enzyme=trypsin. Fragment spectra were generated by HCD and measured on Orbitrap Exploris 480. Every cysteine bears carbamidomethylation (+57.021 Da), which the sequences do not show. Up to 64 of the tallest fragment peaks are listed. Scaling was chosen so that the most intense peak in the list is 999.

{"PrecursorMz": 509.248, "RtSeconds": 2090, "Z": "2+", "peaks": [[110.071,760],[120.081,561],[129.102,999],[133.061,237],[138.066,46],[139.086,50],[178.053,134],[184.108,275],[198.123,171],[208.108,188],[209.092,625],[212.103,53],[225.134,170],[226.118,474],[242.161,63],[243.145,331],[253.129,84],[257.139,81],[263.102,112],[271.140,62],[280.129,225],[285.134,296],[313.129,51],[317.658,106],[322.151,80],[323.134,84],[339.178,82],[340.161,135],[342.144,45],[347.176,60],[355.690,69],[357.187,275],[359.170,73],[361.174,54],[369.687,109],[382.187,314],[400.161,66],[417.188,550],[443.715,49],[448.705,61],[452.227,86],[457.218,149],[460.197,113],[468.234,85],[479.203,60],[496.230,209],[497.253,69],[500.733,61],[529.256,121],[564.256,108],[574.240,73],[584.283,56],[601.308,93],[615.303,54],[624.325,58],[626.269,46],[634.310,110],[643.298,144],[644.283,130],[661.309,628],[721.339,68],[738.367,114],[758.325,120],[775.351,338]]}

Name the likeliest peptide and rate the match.
NKNPFHFN
Match confidence: 99%

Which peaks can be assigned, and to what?
110.071 → H immonium
120.081 → F immonium
133.061 → y1
184.108 → internal-NP-CO
212.103 → internal-NP
225.134 → b2-H2O
226.118 → b2-NH3
243.145 → b2
257.139 → internal-FH-CO
263.102 → y2-NH3
280.129 → y2
285.134 → internal-FH
339.178 → b3-H2O
340.161 → b3-NH3
357.187 → b3
359.170 → internal-NPF
361.174 → b6-NH3 2+
369.687 → b6 2+
382.187 → internal-PFH
400.161 → y3-NH3
417.188 → y3
443.715 → y7-NH3 2+
452.227 → y7 2+
496.230 → internal-NPFH
500.733 → p-NH3 2+
529.256 → internal-PFHF
564.256 → y4
584.283 → b5-NH3
601.308 → b5
644.283 → y5-NH3
661.309 → y5
721.339 → b6-NH3
738.367 → b6
758.325 → y6-NH3
775.351 → y6

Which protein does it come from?
Beta-conglycinin alpha' subunit (CG-1, P11827, Glycine max), residues 208 to 215; it is shared, with other genes numbering 3.

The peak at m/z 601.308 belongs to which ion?
Peak at m/z 601.308, assigned b5: the first 5 residues (NKNPF), charge 1+.

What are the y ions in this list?
y1, y2, y3, y4, y5, y6 and y7.

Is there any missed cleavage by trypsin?
Number missed: 1, directly after K2.